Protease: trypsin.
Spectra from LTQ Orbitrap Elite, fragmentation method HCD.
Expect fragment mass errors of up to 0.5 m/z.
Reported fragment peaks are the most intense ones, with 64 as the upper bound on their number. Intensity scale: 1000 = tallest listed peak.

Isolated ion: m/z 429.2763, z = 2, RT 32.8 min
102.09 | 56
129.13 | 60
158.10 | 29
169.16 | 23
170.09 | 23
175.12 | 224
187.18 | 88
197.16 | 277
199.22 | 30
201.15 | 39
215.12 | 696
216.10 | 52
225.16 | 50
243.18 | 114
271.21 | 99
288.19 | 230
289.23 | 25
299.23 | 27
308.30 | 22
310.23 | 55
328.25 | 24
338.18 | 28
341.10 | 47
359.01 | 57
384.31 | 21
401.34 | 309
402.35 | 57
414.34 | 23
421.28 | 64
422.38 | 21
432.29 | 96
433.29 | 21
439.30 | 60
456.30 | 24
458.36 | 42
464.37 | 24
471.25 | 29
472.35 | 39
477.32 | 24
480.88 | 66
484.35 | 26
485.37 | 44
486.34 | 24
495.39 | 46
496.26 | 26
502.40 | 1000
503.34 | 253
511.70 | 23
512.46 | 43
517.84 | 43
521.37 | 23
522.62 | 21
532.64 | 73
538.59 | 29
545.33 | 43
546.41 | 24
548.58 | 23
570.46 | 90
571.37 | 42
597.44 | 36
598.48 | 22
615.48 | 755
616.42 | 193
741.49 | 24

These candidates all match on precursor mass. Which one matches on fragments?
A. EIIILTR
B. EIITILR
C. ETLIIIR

Which one? B, EIITILR. Series b and y, matched ions: 5 for A, 8 for B and 4 for C.

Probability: 0.95
Peak identities: 502.40 -> y4 | 615.48 -> y5 | 215.12 -> a2 | 401.34 -> y3 | 503.34 -> y4 M+1 | 288.19 -> y2 | 175.12 -> y1 | 616.42 -> y5 M+1 | 243.18 -> b2 | 271.21 -> y2-NH3 | 570.46 -> b5 | 439.30 -> b4-H2O | 402.35 -> y3 M+1 | 102.09 -> a1 | 225.16 -> b2-H2O | 485.37 -> y4-NH3 | 571.37 -> b5 M+1 | 597.44 -> y5-H2O | 158.10 -> y1-NH3 | 338.18 -> b3-H2O | 484.35 -> y4-H2O | 328.25 -> a3 | 384.31 -> y3-NH3